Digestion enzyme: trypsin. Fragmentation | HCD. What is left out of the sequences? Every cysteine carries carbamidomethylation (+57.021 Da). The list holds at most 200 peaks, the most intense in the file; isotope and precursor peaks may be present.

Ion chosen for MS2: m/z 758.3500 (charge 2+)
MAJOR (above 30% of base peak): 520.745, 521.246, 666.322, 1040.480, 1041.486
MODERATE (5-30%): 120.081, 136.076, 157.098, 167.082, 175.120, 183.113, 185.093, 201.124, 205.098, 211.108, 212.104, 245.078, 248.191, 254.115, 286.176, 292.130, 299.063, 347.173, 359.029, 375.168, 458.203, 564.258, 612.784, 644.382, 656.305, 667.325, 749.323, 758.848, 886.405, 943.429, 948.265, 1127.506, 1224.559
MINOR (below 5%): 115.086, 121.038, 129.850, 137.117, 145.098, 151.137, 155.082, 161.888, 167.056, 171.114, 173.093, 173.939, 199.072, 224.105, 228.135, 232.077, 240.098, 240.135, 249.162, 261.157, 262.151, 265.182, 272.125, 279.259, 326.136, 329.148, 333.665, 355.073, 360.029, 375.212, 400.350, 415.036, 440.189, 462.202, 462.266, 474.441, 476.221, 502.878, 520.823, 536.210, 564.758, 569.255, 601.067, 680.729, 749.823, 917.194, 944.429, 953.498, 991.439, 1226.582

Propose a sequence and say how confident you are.
FGSPSPGGYPGSYSR
Chance of being right: 99%

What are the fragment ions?
120.081 -> Imm-F, 136.076 -> Imm-Y, 155.082 -> internal PG, 157.098 -> internal SP-CO, 167.082 -> internal SP-H2O, 175.120 -> y1, 185.093 -> internal SP, 205.098 -> b2, 212.104 -> internal PGG, 254.115 -> internal SPS-H2O, 262.151 -> y2, 272.125 -> internal SPS, 292.130 -> b3, 329.148 -> internal GSPS, 375.168 -> internal PGGY, 458.203 -> b5-H2O, 476.221 -> b5, 520.745 -> y10++, 521.246 -> y10++ isotope, 564.258 -> y11++, 564.758 -> y11++ isotope, 612.784 -> y12++, 656.305 -> y13++, 666.322 -> y6, 667.325 -> y6 isotope, 886.405 -> y8, 943.429 -> y9, 944.429 -> y9 isotope, 1040.480 -> y10, 1041.486 -> y10 isotope, 1127.506 -> y11, 1224.559 -> y12

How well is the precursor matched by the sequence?
Theory gives m/z 758.3468; the error is then +4.2 ppm.